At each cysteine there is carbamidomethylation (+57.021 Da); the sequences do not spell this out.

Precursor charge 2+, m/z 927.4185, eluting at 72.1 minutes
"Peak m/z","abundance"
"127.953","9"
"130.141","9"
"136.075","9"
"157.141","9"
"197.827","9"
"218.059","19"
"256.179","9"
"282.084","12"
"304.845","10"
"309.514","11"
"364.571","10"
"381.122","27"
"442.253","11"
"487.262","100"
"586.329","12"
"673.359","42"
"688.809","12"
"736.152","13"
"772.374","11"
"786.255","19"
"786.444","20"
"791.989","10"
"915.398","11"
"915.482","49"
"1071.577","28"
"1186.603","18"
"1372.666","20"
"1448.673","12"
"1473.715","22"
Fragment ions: 487.262 -> y4+; 915.482 -> y8+; 673.359 -> y6+; 1071.577 -> y10+; 381.122 -> b3+; 1473.715 -> y14+; 1372.666 -> y13+; 786.444 -> y7+; 218.059 -> b2+; 1186.603 -> y11+; 586.329 -> y5+; 136.075 -> imm(Y)
Interpretation: CGYTGEDGVEISVPQSR (prob. 99%)
Elemental formula: C76H120N22O30S | Calculated monoisotopic mass: 1852.8261 Da | Precursor mass error: -2.0 ppm | Share of listed intensity explained: 66% | Bonds covered: 10 of 16 | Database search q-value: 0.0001 | Source protein: Aminomethyltransferase (AMT, A0A671YXI7) | Protein positions: 242-258 | Protein's organism: Sparus aurata

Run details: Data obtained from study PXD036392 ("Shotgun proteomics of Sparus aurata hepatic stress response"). Species of origin: Sparus aurata. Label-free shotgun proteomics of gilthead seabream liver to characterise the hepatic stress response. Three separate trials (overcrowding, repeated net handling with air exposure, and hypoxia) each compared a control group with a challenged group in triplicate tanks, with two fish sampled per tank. The sample: material: liver; trial: net handling; time: 45 days. Proteolysis was carried out with trypsin. Instrument for these spectra: Q Exactive.